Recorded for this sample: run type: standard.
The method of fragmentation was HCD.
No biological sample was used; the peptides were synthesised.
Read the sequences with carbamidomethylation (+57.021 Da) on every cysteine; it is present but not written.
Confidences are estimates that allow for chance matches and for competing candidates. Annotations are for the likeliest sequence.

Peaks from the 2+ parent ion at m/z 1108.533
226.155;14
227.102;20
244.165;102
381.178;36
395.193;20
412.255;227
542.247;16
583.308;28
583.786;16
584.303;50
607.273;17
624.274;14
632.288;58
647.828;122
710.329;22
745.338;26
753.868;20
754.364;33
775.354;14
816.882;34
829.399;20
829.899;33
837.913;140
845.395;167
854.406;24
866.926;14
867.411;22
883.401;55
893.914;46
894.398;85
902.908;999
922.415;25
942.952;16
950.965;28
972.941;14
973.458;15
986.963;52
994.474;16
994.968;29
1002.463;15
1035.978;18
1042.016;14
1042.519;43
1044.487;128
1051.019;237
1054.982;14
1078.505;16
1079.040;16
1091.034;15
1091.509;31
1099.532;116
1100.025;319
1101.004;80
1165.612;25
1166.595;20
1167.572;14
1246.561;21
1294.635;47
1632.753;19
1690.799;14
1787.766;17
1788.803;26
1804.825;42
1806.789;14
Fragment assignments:
226.155	y2-H2O
227.102	internal PE
244.165	y2
381.178	internal PAPD
395.193	b4-H2O
412.255	y4
542.247	b5
583.308	y11++
584.303	y6
607.273	internal PEPAPD
647.828	y12++
710.329	b7
753.868	y14++
754.364	y14++ M+1
816.882	b15++
829.399	y16-NH3++
829.899	y16-NH3++ M+1
837.913	y16++
845.395	b16++
894.398	b17-NH3++
902.908	b17++
922.415	b9
950.965	y18++
994.474	y19++
994.968	y19++ M+1
1042.016	y20-H2O++
1051.019	y20++
1099.532	p-H2O++
1100.025	p-NH3++
1165.612	y11
1632.753	b15
1804.825	b17
Call: DLSPEPAPDEGPRRDGDPAPK (near certain)
PTMs: none | Molecular formula: C93H146N28O35 | Monoisotopic mass: 2215.0505 Da | Measured neutral mass: 2215.051 Da | Order not shown by the fragments: P4-E5, P6-A7, P8-D9, G11-D15, P18-A19, P20-K21